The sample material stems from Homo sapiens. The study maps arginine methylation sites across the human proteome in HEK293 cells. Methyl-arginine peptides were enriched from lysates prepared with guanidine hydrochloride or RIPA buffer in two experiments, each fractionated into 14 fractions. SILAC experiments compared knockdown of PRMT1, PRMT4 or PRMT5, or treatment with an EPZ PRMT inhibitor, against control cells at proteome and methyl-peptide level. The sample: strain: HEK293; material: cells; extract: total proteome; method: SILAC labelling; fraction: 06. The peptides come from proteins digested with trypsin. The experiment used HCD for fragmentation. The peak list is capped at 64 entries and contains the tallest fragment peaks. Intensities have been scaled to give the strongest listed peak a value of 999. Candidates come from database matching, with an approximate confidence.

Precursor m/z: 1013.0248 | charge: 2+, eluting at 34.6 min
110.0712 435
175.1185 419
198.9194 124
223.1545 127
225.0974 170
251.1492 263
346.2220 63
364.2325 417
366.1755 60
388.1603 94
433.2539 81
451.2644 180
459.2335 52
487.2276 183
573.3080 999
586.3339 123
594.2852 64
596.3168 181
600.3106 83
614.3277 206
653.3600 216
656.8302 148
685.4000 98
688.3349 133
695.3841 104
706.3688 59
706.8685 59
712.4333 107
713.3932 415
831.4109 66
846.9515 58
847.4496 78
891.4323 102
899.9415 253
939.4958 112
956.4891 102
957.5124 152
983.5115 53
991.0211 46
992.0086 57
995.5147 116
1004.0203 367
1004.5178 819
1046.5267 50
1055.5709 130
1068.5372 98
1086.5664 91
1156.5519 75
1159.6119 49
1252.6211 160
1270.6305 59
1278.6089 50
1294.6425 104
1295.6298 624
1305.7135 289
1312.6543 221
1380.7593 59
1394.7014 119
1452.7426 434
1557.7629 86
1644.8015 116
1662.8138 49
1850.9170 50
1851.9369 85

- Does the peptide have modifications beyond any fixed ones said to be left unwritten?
  Negative.

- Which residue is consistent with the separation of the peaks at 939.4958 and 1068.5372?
  Taking the difference yields 129.0414, in agreement with glutamate (E), residue mass 129.0426.

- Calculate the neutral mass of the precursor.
  That works out to 2024.035 Da: (m/z − 1.00728) × 2.

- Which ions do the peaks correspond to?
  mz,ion
175.12,y1
573.31,y5
688.33,y6
957.51,y8
1086.57,y9
1312.65,y11
656.83,y11^2
706.37,y12^2
831.41,y14^2
899.94,y15^2
956.49,y16^2
364.23,b3
451.26,b4
614.33,b5
713.39,b6
939.50,b8
1068.54,b9
1452.74,b12
1850.92,b16
1294.64,y11-H2O
1295.63,y11-NH3
1394.70,y12-NH3
1557.76,y13-NH3
1644.80,y14-NH3
891.43,y15-NH3^2
346.22,b3-H2O
433.25,b4-H2O
596.32,b5-H2O
695.38,b6-H2O
586.33,a5
685.40,a6
1004.02,parent-H2O^2
1004.52,parent-NH3^2
223.15,LH-CO internal
225.10,HS internal
251.15,LH internal
388.16,HSY internal
487.23,HSYV internal
110.07,imm. H
706.87,y12^2 isotope

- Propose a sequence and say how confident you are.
  ILHSYVPEEIRDGNQVR
Reliability: confident
Other contenders: none

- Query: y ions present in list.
  y1, y5, y6, y8, y9, y11, y12, y14, y15 and y16.